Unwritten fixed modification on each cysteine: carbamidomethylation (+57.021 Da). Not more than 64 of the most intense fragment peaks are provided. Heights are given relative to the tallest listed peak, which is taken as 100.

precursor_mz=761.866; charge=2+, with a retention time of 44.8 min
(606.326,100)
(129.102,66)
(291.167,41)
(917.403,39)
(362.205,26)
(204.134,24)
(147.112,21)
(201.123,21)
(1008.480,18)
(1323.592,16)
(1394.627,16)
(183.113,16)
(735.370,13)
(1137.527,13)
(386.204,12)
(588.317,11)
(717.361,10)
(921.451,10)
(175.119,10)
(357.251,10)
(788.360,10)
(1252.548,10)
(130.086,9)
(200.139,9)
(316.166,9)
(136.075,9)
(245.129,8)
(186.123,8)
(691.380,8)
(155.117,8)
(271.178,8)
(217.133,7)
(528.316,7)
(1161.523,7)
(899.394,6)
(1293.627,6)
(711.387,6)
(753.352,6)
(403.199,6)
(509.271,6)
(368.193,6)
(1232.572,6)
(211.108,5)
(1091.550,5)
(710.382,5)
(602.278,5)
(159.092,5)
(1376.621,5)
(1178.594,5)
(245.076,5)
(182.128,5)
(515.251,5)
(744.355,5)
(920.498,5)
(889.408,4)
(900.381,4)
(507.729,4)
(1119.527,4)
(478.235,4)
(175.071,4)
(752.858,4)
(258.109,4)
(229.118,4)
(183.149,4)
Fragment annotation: 147.112 (y(1) +K); 204.134 (y(2) +G); 291.167 (y(3) +S); 362.205 (y(4) +A); 509.271 (y(5) +F); 606.326 (y(6) +P); 735.370 (y(7) +E); 368.193 (y(7)^2); 921.451 (y(8) +W); 1008.480 (y(9) +S); 1137.527 (y(10) +E); 1252.548 (y(11) +D); 1323.592 (y(12) +A); 1394.627 (y(13) +A); 200.139 (b(2) +KA); 271.178 (b(3) +A); 386.204 (b(4) +D); 515.251 (b(5) +E); 602.278 (b(6) +S); 788.360 (b(7) +W); 917.403 (b(8) +E); 507.729 (b(9)^2 +P); 1161.523 (b(10) +F); 1232.572 (b(11) +A); 1376.621 (b(13) +SG); 129.102 (y(1)-H2O); 130.086 (y(1)-NH3); 186.123 (y(2)-H2O); 588.317 (y(6)-H2O); 717.361 (y(7)-H2O); 1119.527 (y(10)-H2O); 182.128 (b(2)-H2O); 183.113 (b(2)-NH3); 899.394 (b(8)-H2O); 900.381 (b(8)-NH3); 889.408 (a(8)); 752.858 (precursor-H2O^2); 753.352 (precursor-NH3^2); 217.133 (internal PF-CO); 245.076 (internal DE); 245.129 (internal PF); 258.109 (internal AAD); 316.166 (internal PFA); 403.199 (internal PFAS); 159.092 (imm(W))
Sequence: KAADESWEPFASGK
ID confidence: high
Mods: none; Share of listed intensity explained: 83%; Bond coverage: 13 of 13; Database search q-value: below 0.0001; Protein's organism: Zalophus californianus; Measured neutral mass: 1521.717 Da; Order not fixed by the main ion series: none

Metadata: Organism: Zalophus californianus. Sample details: material: cerebrospinal fluid; setting: stranded animals in rehabilitation, collected post-mortem. Digestion: trypsin. Source instrument: Orbitrap Fusion Lumos.